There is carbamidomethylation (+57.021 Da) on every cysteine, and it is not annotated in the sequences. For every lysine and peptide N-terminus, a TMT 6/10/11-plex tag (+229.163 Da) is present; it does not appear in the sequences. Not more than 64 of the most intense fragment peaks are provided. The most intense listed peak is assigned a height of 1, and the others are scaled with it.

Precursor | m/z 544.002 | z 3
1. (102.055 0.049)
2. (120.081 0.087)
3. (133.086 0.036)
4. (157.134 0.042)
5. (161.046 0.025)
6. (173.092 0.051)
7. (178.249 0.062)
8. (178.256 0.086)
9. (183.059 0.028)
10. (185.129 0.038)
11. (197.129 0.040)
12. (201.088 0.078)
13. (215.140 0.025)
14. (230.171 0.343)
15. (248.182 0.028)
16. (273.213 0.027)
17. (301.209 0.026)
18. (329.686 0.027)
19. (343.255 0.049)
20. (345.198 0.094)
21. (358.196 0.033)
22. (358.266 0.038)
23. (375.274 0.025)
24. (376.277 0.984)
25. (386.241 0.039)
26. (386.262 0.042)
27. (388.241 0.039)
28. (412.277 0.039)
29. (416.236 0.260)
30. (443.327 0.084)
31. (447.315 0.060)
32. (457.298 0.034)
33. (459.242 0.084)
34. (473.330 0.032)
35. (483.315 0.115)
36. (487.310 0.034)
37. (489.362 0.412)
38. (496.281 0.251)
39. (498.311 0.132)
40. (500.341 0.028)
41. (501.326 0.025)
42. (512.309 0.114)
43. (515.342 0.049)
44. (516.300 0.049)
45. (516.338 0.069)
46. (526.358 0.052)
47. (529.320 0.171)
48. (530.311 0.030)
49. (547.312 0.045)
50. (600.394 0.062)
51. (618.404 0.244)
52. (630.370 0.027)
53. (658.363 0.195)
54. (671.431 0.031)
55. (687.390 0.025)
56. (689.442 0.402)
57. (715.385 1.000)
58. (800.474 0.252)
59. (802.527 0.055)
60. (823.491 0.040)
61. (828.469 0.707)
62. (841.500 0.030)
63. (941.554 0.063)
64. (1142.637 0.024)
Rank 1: ADIEGLIAELK
Assignment confidence: 0.99
Mods: only the fixed ones
Molecular formula: C68[13C]8H130N14[15N]2O22
Monoisotopic mass: 1628.9755 Da
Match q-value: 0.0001
Source protein: 3'-phosphate/5'-hydroxy nucleic acid ligase (Dhaf_2546, B8FV64)
Stretches of unproven order: none
Peak assignments: 376.277 [y1]; 489.362 [y2]; 618.404 [y3]; 689.442 [y4]; 802.527 [y5]; 301.209 [b1]; 416.236 [b2]; 529.320 [b3]; 658.363 [b4]; 715.385 [b5]; 828.469 [b6]; 941.554 [b7]; 358.266 [y1-H2O]; 600.394 [y3-H2O]; 671.431 [y4-H2O]; 273.213 [a1]; 388.241 [a2]; 501.326 [a3]; 630.370 [a4]; 687.390 [a5]; 800.474 [a6]; 157.134 [internal IA-CO]; 173.092 [internal AE-CO]; 185.129 [internal IA]; 201.088 [internal AE]; 102.055 [Imm-E]; 230.171 [intact tag]

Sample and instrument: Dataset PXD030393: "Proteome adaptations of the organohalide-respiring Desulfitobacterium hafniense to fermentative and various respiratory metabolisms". The specimen is from Desulfitobacterium hafniense DCB-2. Experimental condition: strain: DCB-2; material: cells; extract: OFF-Gel peptide fraction; fraction: 01. Peptides were produced with trypsin as the protease. Instrument: Orbitrap Fusion Lumos, HCD.